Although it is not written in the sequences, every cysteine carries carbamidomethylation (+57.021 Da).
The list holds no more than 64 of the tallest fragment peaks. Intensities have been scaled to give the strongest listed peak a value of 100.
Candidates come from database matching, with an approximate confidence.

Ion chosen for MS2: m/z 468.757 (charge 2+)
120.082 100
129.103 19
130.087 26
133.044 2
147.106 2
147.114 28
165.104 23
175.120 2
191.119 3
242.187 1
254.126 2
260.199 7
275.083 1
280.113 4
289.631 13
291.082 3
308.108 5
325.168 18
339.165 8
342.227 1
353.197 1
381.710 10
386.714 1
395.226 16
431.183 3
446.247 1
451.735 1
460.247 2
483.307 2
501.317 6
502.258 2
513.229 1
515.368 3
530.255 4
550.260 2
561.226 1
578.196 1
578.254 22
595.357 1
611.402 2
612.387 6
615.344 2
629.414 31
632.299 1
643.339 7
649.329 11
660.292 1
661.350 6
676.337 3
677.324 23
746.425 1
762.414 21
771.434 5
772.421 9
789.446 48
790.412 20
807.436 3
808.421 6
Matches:
#1 FCNRVLK (prob. 0.99)
Theoretical neutral mass: 935.5011 Da | Share of listed intensity explained: 79% | Measured neutral mass: 935.499 Da | Order not shown by the fragments: none
Assigned peaks: 120.082 (imm. F); 129.103 (y1-18); 130.087 (y1-17); 133.044 (imm. C(cam)); 147.114 (y1); 242.187 (y2-18); 260.199 (y2); 275.083 (internal CN); 280.113 (a2); 289.631 (b4^2); 308.108 (b2); 339.165 (b5^2); 386.714 (y6-17^2); 395.226 (y6^2); 431.183 (internal CNR); 460.247 (parent-17^2); 483.307 (internal NRVL); 515.368 (y4); 530.255 (internal CNRV); 550.260 (a4); 561.226 (b4-17); 578.254 (b4); 612.387 (y5-17); 629.414 (y5); 649.329 (a5); 660.292 (b5-17); 677.324 (b5); 762.414 (a6); 772.421 (y6-17); 789.446 (y6); 790.412 (b6)

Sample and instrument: The enzyme used for digestion was trypsin. Tandem mass spectra were obtained on Orbitrap Exploris 480 by means of HCD fragmentation.